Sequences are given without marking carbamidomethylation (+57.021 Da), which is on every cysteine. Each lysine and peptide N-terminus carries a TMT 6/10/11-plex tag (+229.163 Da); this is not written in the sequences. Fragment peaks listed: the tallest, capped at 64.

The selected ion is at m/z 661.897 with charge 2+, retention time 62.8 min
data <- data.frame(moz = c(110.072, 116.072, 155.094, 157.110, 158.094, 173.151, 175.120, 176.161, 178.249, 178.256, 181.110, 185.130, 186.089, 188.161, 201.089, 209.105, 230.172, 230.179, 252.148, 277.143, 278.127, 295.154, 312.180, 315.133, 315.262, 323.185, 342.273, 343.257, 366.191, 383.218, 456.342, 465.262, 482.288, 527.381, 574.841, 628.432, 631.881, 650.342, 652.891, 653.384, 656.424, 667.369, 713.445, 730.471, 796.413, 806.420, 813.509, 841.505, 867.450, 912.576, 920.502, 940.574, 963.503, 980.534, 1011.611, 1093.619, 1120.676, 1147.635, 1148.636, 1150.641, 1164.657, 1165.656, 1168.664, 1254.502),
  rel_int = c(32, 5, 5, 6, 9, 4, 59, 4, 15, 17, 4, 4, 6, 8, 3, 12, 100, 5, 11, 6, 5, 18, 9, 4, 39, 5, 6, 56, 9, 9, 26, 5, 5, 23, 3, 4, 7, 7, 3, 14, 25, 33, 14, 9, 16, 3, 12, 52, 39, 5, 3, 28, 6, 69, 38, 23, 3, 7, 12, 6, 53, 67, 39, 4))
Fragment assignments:
whole tag: 230.172
y9: 980.534
y1: 175.120
b1: 343.257
b6: 841.505
y8: 867.450
a1: 315.262
b8: 1011.611
y6: 667.369
imm H: 110.072
b7: 940.574
b2: 456.342
b4: 656.424
b3: 527.381
y2-NH3: 295.154
y7: 796.413
parent-NH3++: 653.384
b5: 713.445
a6: 813.509
int(AH): 209.105
y3-NH3: 366.191
y2: 312.180
y1-NH3: 158.094
y3: 383.218
y6-NH3: 650.342
y1-H2O: 157.110
int(GQ): 186.089
y9-NH3: 963.503
y4-NH3: 465.262
a7: 912.576
y4: 482.288
int(AH-CO): 181.110
int(EGQ): 315.133
int(LA): 185.130
a4: 628.432
b9++: 574.841
int(AE): 201.089
parent-H2O++: 652.891
Call: ILAEGQVAHR - 0.99
Mods: only the fixed ones; Calculated monoisotopic mass: 1321.7669 Da; Protein: t-SNARE coiled-coil homology domain-containing protein (Dhaf_4211, B8FTX6); Organism: Desulfitobacterium hafniense

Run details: Sampled organism(s): Desulfitobacterium hafniense DCB-2. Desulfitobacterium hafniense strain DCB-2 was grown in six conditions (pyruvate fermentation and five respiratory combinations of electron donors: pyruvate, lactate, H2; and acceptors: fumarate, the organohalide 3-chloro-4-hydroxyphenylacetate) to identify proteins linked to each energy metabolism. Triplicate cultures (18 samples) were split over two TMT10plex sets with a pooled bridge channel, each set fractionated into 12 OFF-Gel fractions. Conditions of this sample: strain: DCB-2; material: cells; extract: OFF-Gel peptide fraction; fraction: 10. Enzyme: trypsin. Measured on Orbitrap Fusion Lumos (HCD).